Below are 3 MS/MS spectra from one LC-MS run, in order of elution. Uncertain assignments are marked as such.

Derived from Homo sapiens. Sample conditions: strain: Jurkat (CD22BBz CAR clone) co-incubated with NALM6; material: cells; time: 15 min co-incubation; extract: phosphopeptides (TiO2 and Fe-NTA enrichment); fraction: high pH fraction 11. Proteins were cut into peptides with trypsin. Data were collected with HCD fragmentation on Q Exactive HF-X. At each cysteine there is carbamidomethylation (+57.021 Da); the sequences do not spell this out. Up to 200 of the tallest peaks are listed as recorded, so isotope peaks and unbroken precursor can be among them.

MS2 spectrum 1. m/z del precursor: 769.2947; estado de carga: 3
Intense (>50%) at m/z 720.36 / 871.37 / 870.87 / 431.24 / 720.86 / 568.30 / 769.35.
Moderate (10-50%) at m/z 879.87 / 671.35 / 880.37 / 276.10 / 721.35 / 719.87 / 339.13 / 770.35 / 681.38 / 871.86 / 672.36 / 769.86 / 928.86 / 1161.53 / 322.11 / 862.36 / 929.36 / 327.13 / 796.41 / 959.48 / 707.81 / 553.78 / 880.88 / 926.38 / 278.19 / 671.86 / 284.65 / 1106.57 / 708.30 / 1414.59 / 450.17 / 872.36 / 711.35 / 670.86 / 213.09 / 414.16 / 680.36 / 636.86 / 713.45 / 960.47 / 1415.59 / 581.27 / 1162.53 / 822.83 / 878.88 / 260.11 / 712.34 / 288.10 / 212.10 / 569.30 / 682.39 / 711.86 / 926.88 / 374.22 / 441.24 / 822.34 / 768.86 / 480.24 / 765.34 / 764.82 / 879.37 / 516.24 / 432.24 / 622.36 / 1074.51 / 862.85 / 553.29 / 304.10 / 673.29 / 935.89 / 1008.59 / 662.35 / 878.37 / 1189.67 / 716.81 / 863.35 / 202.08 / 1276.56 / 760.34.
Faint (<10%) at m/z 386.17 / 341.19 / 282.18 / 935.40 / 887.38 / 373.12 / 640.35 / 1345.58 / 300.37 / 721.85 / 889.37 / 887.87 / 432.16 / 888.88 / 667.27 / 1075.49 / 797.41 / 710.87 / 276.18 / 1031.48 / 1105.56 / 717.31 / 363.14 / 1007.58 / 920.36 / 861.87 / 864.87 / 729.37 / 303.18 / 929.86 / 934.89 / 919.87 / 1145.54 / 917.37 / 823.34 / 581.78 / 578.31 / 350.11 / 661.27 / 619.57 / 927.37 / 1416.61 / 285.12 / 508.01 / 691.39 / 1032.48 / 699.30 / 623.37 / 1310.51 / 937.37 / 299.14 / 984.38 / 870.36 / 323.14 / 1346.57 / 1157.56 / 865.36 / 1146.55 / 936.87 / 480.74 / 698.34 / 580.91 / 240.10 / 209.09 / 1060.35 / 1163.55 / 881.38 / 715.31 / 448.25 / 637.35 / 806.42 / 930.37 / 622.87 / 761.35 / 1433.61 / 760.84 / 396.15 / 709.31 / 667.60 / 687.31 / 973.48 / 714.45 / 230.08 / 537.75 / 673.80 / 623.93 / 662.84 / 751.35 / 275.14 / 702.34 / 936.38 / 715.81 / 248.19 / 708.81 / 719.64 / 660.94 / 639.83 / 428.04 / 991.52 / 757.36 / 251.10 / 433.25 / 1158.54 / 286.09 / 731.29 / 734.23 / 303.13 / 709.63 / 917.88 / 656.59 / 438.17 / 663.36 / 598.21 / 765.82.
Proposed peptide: SSM[Oxidation]QPDNSS[Phospho]DSDYDLHGAQR
Conf.: 0.80
Competing matches: SSM[Oxidation]QPDNS[Phospho]SDSDYDLHGAQR, 0.20
Peak identities for the leading candidate: 303.18: y2 | 374.22: y3 | 431.24: y4 | 568.30: y5 | 284.65: y5++ | 681.38: y6 | 341.19: y6++ | 796.41: y7 | 959.48: y8 | 480.24: y8++ | 1074.51: y9 | 537.75: y9++ | 1161.53: y10 | 581.27: y10++ | 1276.56: y11 | 822.83: y14++ | 928.86: y16++ | 322.11: b3 | 450.17: b4 | 1345.58: y12-H3PO4 | 673.29: y12-H3PO4++ | 716.81: y13-H3PO4++ | 879.87: y16-H3PO4++ | 984.38: y17-NH3++ | 304.10: b3-H2O | 386.17: b4-CH4SO | 432.16: b4-H2O | 327.13: int(PDN) | 363.14: int(SM[Oxidation]Q) | 432.24: y4 isotope | 433.25: y4 2nd isotope | 480.74: y8++ isotope | 569.30: y5 isotope | 581.78: y10++ isotope | 673.80: y12-H3PO4++ isotope | 682.39: y6 isotope | 717.31: y13-H3PO4++ isotope | 797.41: y7 isotope | 823.34: y14++ isotope | 880.37: y16-H3PO4++ isotope | 880.88: y16-H3PO4++ 2nd isotope | 881.38: y16-H3PO4++ 3rd isotope | 929.36: y16++ isotope | 929.86: y16++ 2nd isotope | 930.37: y16++ 3rd isotope | 960.47: y8 isotope | 1162.53: y10 isotope | 1346.57: y12-H3PO4 isotope

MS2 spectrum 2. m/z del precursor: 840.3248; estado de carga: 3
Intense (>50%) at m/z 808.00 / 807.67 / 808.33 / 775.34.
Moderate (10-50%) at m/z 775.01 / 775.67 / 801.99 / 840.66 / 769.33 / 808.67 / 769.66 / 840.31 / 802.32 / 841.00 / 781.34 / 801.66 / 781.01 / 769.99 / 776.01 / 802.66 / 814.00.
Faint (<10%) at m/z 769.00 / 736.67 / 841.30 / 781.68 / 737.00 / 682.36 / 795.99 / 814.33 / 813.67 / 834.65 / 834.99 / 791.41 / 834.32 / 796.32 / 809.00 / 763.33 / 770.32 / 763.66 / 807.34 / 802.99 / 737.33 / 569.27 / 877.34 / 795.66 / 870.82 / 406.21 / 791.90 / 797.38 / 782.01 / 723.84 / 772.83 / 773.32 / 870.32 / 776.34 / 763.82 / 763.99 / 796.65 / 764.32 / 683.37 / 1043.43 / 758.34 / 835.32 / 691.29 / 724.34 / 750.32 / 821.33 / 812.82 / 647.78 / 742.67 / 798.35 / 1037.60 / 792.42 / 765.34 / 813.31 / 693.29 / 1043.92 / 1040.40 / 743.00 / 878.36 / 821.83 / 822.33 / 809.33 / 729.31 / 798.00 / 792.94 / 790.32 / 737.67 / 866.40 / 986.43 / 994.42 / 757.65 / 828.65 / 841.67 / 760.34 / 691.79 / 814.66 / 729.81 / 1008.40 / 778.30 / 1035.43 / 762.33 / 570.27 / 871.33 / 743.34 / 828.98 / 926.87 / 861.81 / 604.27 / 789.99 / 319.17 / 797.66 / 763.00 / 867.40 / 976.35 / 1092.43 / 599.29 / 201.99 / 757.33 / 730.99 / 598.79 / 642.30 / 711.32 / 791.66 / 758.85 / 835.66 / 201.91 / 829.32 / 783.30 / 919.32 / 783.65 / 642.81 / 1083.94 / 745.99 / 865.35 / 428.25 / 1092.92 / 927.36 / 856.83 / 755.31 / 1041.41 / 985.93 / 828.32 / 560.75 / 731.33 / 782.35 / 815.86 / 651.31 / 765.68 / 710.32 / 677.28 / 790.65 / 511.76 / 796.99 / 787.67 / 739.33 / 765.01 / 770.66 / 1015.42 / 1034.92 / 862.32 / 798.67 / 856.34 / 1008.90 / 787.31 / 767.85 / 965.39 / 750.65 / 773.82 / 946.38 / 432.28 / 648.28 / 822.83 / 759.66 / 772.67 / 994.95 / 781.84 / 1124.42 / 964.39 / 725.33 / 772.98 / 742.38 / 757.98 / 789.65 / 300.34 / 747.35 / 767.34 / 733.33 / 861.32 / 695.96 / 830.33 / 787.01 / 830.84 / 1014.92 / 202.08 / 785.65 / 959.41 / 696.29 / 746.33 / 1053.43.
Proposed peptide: DGYGGSRDS[Phospho]YSSSRS[Phospho]DLYSSGR
Conf.: 0.98
Competing matches: -
PTMs: phosphorylation on S9 and phosphorylation on S15 | Stretches of unproven order: D1-Y3, G4-R7, S20-R22
Peak identities: 319.17: y3 | 406.21: y4 | 569.27: y5 | 682.36: y6 | 797.38: y7 | 964.39: y8 | 560.75: y9++ | 604.27: y10++ | 647.78: y11++ | 691.29: y12++ | 772.83: y13++ | 856.34: y14++ | 1092.43: y19++ | 693.29: b7 | 778.30: b14++ | 919.32: b16++ | 866.40: y8-H3PO4 | 946.38: y8-H2O | 511.76: y9-H3PO4++ | 598.79: y11-H3PO4++ | 642.30: y12-H3PO4++ | 723.84: y13-H3PO4++ | 807.34: y14-H3PO4++ | 986.43: y17-H3PO4++ | 1014.92: y18-H3PO4++ | 1043.43: y19-H3PO4++ | 877.34: b9-H3PO4 | 1040.40: b10-H3PO4 | 729.31: b14-H3PO4++ | 812.82: b15-H3PO4++ | 870.32: b16-H3PO4++ | 926.87: b17-H3PO4++ | 1008.40: b18-H3PO4++ | 807.67: precursor-H3PO4+++ | 834.32: precursor-H2O+++ | 570.27: y5 isotope | 599.29: y11-H3PO4++ isotope | 642.81: y12-H3PO4++ isotope | 648.28: y11++ isotope | 691.79: y12++ isotope | 724.34: y13-H3PO4++ isotope | 729.81: b14-H3PO4++ isotope | 773.32: y13++ isotope | 773.82: y13++ 2nd isotope | 808.00: precursor-H3PO4+++ isotope | 808.33: precursor-H3PO4+++ 2nd isotope | 808.67: precursor-H3PO4+++ 3rd isotope | 834.65: precursor-H2O+++ isotope | 834.99: precursor-H2O+++ 2nd isotope | 835.32: precursor-H2O+++ 3rd isotope | 867.40: y8-H3PO4 isotope | 870.82: b16-H3PO4++ isotope | 927.36: b17-H3PO4++ isotope | 965.39: y8 isotope | 1008.90: b18-H3PO4++ isotope | 1043.92: y19-H3PO4++ isotope | 1092.92: y19++ isotope

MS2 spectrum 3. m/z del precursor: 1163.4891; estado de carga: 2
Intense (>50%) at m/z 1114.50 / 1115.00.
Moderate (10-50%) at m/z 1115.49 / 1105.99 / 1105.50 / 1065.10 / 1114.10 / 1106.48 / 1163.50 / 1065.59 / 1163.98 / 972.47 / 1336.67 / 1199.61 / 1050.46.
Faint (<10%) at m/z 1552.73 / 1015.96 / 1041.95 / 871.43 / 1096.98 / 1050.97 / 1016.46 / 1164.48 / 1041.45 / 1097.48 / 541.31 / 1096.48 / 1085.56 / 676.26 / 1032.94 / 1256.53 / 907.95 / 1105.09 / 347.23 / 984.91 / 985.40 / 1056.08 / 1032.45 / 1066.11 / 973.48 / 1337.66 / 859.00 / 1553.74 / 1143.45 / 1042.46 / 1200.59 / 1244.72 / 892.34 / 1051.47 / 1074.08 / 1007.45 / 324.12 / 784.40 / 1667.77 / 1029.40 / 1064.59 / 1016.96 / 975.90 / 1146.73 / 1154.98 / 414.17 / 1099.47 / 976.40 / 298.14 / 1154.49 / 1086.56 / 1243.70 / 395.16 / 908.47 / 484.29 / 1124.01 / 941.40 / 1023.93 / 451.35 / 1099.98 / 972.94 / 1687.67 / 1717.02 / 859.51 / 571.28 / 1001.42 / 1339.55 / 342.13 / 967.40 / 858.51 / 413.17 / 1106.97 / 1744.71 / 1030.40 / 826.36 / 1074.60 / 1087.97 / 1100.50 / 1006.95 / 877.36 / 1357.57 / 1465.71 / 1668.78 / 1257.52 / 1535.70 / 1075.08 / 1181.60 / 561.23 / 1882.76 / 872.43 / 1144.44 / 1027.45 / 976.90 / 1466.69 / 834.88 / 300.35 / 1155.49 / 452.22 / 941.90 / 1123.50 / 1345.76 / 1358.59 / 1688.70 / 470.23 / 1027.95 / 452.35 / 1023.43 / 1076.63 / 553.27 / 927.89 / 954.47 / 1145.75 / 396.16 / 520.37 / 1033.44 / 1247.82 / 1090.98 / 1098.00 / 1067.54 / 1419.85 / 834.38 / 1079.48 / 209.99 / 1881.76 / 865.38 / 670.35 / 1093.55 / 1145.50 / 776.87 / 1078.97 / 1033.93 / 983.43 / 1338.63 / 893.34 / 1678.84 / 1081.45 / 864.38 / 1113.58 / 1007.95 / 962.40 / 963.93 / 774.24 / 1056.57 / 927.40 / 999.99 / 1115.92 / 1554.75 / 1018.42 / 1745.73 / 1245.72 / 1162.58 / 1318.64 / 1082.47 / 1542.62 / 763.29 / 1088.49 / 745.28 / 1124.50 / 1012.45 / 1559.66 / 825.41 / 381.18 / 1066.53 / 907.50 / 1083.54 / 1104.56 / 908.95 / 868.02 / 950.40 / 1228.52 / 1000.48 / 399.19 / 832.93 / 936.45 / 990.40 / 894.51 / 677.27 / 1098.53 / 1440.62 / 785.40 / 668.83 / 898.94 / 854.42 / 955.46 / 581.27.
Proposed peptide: AGS[Phospho]SEFDSEHNLTSNEGHSLK
Conf.: 0.75
Competing matches: AGSS[Phospho]EFDSEHNLTSNEGHSLK, 0.25
Peak identities for the leading candidate: 347.23: y3 | 484.29: y4 | 541.31: y5 | 670.35: y6 | 784.40: y7 | 871.43: y8 | 972.47: y9 | 1085.56: y10 | 1199.61: y11 | 1336.67: y12 | 668.83: y12++ | 1465.71: y13 | 1552.73: y14 | 776.87: y14++ | 1667.77: y15 | 834.38: y15++ | 1015.96: y18++ | 1099.47: y19++ | 774.24: b7 | 954.47: y9-H2O | 1067.54: y10-H2O | 1181.60: y11-H2O | 1318.64: y12-H2O | 1535.70: y14-NH3 | 963.93: y17-NH3++ | 1006.95: y18-H2O++ | 1007.45: y18-NH3++ | 1050.46: y19-H3PO4++ | 1078.97: y20-H3PO4++ | 414.17: b5-H3PO4 | 561.23: b6-H3PO4 | 676.26: b7-H3PO4 | 763.29: b8-H3PO4 | 892.34: b9-H3PO4 | 1029.40: b10-H3PO4 | 1143.45: b11-H3PO4 | 1256.53: b12-H3PO4 | 1357.57: b13-H3PO4 | 1687.67: b16-H3PO4 | 1744.71: b17-H3PO4 | 1881.76: b18-H3PO4 | 941.40: b18-H3PO4++ | 984.91: b19-H3PO4++ | 1041.45: b20-H3PO4++ | 1081.45: b20-H2O++ | 1114.50: precursor-H3PO4++ | 1154.49: precursor-H2O++ | 1163.50: precursor++ | 677.27: b7-H3PO4 isotope | 785.40: y7 isotope | 834.88: y15++ isotope | 872.43: y8 isotope | 893.34: b9-H3PO4 isotope | 941.90: b18-H3PO4++ isotope | 973.48: y9 isotope | 1007.95: y18-NH3++ isotope | 1016.46: y18++ isotope | 1016.96: y18++ 2nd isotope | 1030.40: b10-H3PO4 isotope | 1041.95: b20-H3PO4++ isotope | 1042.46: b20-H3PO4++ 2nd isotope | 1050.97: y19-H3PO4++ isotope | 1051.47: y19-H3PO4++ 2nd isotope | 1086.56: y10 isotope | 1099.98: y19++ isotope | 1115.00: precursor-H3PO4++ isotope | 1115.49: precursor-H3PO4++ 2nd isotope | 1257.52: b12-H3PO4 isotope | 1337.66: y12 isotope | 1553.74: y14 isotope | 1554.75: y14 2nd isotope | 1668.78: y15 isotope | 1882.76: b18-H3PO4 isotope